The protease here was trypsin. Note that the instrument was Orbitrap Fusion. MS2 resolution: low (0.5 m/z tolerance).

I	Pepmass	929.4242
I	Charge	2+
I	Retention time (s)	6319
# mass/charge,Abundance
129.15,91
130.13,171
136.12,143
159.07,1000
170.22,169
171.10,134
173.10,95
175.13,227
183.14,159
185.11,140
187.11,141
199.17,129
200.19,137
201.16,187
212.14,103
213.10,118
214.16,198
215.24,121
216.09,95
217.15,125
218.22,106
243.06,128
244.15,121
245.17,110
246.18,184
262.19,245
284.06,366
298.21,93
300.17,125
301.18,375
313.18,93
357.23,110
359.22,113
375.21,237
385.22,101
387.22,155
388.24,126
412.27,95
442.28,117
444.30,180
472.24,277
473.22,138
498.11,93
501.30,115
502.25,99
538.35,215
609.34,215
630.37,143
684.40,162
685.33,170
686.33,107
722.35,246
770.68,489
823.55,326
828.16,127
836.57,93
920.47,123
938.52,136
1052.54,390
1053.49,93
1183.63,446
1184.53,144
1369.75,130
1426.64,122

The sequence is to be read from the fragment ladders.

From precursor m/z 929.4242 and charge 2+, the neutral mass comes to 1856.834 Da.

y ladder, read from the C-terminal end, beginning with water plus a proton (19.018):
y1 175.13: +156.11 = R
y2 262.19: +87.06 = S
y3 375.21: +113.02 = L/I
y4 538.35: +163.14 = Y
y5 609.34: +70.99 = A
y6 722.35: +113.01 = L/I
y7 823.55: +101.20 = T
y8 938.52: +114.97 = D
y9 1052.54: +114.02 = N
y10 1183.63: +131.09 = M
y11 1369.75: +186.12 = W
y12 1426.64: +56.89 = G
Between the last y ion and the whole peptide (MH+): 431.20 = an open gap

Putting the steps together: <431.20>GWMNDTLAYLSR. This is not a full sequence. Mass does not tell L from I, so L stands for either.

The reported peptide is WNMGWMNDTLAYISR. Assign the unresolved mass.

431.20: WNM, 431.163 by calculation
Peptide mass: 1856.834 Da (calculated).

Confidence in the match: 0.99
Identified fragments: 136.12 (immonium Y), 175.13 (y1), 262.19 (y2), 284.06 (b2-NH3), 301.18 (b2), 357.23 (y3-H2O), 375.21 (y3), 412.27 (y7²⁺), 472.24 (b4-NH3), 538.35 (y4), 609.34 (y5), 685.33 (y11²⁺), 722.35 (y6), 770.68 (y13-H2O²⁺), 823.55 (y7), 836.57 (y14²⁺), 938.52 (y8), 1052.54 (y9), 1053.49 (y9 iso1), 1183.63 (y10), 1184.53 (y10 iso1), 1369.75 (y11), 1426.64 (y12)